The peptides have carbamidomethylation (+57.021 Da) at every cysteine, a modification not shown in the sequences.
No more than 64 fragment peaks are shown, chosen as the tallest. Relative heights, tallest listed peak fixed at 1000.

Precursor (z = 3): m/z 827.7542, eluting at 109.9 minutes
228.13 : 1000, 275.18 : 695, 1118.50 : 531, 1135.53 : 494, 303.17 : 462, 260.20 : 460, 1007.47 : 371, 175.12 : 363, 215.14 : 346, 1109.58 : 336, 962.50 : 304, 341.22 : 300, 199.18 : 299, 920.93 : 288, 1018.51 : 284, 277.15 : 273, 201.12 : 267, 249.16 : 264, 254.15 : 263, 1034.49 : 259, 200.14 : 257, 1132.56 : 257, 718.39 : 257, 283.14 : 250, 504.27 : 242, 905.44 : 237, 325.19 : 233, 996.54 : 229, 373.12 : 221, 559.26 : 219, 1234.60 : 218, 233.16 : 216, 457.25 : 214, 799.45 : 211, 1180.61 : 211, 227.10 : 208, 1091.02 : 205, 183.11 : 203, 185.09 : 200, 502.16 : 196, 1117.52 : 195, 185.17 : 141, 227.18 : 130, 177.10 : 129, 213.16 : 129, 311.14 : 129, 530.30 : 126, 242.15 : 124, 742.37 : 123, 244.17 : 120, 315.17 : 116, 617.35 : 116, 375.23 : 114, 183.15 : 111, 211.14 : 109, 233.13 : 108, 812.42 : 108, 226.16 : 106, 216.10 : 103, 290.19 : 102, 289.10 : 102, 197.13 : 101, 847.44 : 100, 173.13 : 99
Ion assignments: 175.12 -> y1, 799.45 -> y7, 962.50 -> y8, 1109.58 -> y9, 1180.61 -> y10, 530.30 -> b5, 1018.51 -> b9, 233.13 -> a2
Hits:
1. YPGVIYVPEPWAFYTLHVSSR (confidence 90%)
PTMs: none | Chemical formula: C121H169N27O30 | Calculated mass: 2480.2529 Da | Mass error: -4.9 ppm | Cleavages seen: 7 of 20 | Species: Homo sapiens

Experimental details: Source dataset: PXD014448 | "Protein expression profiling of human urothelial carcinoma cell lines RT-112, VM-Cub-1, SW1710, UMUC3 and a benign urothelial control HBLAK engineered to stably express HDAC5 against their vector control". The sample material stems from Homo sapiens. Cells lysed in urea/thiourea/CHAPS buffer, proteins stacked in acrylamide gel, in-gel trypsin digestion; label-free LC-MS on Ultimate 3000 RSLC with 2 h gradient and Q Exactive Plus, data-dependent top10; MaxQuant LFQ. Recorded for this sample: strain: HBLAK; material: cultured cells; genotype: empty vector control; health: benign urothelial; medium: CnT-Prime epithelial culture medium. Cleavage enzyme: trypsin. The spectra were recorded with HCD fragmentation.